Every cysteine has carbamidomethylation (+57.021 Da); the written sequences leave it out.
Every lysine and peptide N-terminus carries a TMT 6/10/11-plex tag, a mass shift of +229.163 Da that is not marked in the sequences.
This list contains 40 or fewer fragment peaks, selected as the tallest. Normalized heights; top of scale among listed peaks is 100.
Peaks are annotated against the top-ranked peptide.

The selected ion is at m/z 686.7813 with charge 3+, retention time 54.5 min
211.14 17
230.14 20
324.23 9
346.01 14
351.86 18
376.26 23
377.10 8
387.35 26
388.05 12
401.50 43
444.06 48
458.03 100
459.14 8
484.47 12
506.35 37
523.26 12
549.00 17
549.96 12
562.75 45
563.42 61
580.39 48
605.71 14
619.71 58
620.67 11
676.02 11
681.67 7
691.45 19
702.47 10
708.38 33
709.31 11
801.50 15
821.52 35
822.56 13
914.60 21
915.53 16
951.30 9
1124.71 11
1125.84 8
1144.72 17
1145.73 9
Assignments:
* 376.26 = y1+
* 523.26 = y2+
* 580.39 = y3+
* 708.38 = y4+
* 821.52 = y5+
* 1144.72 = y8+
* 702.47 = b2+
* 351.86 = b2++
* 801.50 = b3+
* 401.50 = b3++
* 914.60 = b4+
* 458.03 = b4++
* 1124.71 = b6+
* 562.75 = b6++
* 619.71 = b7++
* 676.02 = b8++
* 691.45 = y4-NH3+
* 506.35 = b5++ or y2-NH3+
* 377.10 = y1+ isotope
* 709.31 = y4+ isotope
* 822.56 = y5+ isotope
* 1125.84 = b6+ isotope
* 1145.73 = y8+ isotope
Putative peptide: DKVIPLIIQGFK
Confidence: firm
Not ruled out: nothing close
Calculated mass: 2057.3221 Da
Share of listed intensity explained: 66%
Backbone bonds with an ion: 9 of 11
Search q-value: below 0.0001
Organism: Mus musculus
Neutral mass: 2057.322 Da

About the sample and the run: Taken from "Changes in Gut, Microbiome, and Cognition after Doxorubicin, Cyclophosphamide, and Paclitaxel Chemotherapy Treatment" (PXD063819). The sample is from Mus musculus. Cleavage enzyme: trypsin. Spectra from Orbitrap Eclipse. Low-resolution MS/MS; allow 0.5 m/z on fragment masses.